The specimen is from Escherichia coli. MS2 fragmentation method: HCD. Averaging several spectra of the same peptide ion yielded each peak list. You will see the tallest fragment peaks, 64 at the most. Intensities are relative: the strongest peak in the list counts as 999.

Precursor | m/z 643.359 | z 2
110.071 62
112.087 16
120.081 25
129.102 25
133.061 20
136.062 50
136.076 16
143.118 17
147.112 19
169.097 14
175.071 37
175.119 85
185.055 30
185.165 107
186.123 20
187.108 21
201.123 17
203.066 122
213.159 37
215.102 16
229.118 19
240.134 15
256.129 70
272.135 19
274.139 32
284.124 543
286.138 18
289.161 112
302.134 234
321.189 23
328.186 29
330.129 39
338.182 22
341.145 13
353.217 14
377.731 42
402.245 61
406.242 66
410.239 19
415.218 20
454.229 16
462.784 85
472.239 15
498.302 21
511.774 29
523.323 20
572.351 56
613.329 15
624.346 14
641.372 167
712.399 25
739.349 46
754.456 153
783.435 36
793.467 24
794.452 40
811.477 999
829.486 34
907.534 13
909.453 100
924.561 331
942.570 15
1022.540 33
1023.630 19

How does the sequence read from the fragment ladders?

Precursor neutral mass is 1284.703 Da (m/z 643.359, charge state 2+).

The y-ion series, read from the C-terminus, with a start of 19.018 (water plus a proton):
y1 175.119: +156.101 = R
y2 289.161: +114.042 = N
y3 402.245: +113.084 = L/I
y? 572.351: +170.106 = a gap, perhaps A + V, or G + L/I
Mass difference, last y ion to MH+: 713.36 = an unread stretch

With a proton (1.007) as the starting point, the b ladder from the N-terminus reads:
b2 203.066: +202.059 = a gap, perhaps A + M, or C + V, or D + S
b3 302.134: +99.068 = V
b4 415.218: +113.084 = L/I
b5 472.239: +57.021 = G

b 472.239 plus y 572.351 differs from the neutral mass plus two protons by 242.13 = a gap, perhaps E + L/I, or K + N

That gives <gap 202.059>VLG<gap 242.13><gap 170.106>LNR; these steps do not settle the rest. L is written for L/I.

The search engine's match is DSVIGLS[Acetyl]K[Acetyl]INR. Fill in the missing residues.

DS weighs 202.059, for the gap of 202.059.
LS[Acetyl] weighs 242.127, for the gap of 242.13.
K[Acetyl] weighs 170.106, for the gap of 170.106.
Its calculated mass is 1284.704 Da, and the precursor gives 1284.703.

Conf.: firm
Marked peaks:
y1: 175.119
y2: 289.161
y3: 402.245
y4: 572.351
b2: 203.066
b3: 302.134
b4: 415.218
b5: 472.239
y2-NH3: 272.135
b2-H2O: 185.055
b3-H2O: 284.124
b5-H2O: 454.229
a2: 175.071
a3: 274.139
imm. R-NH3: 112.087
imm. K(ac): 143.118